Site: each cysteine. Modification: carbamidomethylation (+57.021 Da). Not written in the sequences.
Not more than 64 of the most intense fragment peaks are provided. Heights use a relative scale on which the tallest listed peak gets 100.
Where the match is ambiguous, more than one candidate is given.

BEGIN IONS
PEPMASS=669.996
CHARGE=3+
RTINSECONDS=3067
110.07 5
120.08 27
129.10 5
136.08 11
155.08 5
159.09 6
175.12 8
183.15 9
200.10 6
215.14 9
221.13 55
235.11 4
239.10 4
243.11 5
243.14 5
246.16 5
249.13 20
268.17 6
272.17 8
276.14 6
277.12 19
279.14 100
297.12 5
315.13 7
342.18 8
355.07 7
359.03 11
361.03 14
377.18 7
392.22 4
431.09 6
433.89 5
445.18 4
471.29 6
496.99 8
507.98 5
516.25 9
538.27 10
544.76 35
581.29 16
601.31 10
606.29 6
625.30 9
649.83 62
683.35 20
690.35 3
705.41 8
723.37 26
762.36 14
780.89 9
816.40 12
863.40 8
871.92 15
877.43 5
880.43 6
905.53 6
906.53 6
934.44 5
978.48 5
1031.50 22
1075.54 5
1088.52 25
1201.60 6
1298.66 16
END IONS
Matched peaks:
- y1, 175.12
- y5, 625.30
- y6, 762.36
- y7, 863.40
- y8, 934.44
- y9, 1031.50
- y9^2+, 516.25
- y10, 1088.52
- y10^2+, 544.76
- y11, 1201.60
- y11^2+, 601.31
- y12, 1298.66
- y12^2+, 649.83
- y13^2+, 723.37
- y15^2+, 816.40
- y16^2+, 880.43
- b2, 249.13
- b3, 377.18
- y16-NH3^2+, 871.92
- a2, 221.13
- int(GP), 155.08
- int(QA), 200.10
- int(PLG), 268.17
- int(FQ), 276.14
- int(QAD), 315.13
- imm H, 110.07
- imm F, 120.08
- imm Y, 136.08
Proposed sequence: TFQADFPLGPATHGETYR (high, 99%)
Mods: none
Chemical formula: C91H130N24O28
Calculated monoisotopic mass: 2006.9486 Da
Bonds covered: 12 of 17
From protein: Killer cell immunoglobulin-like receptor 2DL4 (KIR2DL4, Q99706)
Location: 177-194
Order taken from the database: T1-F2, A4-D5, G14-Y17

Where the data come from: The sample is from Homo sapiens. The experiment used HCD for fragmentation.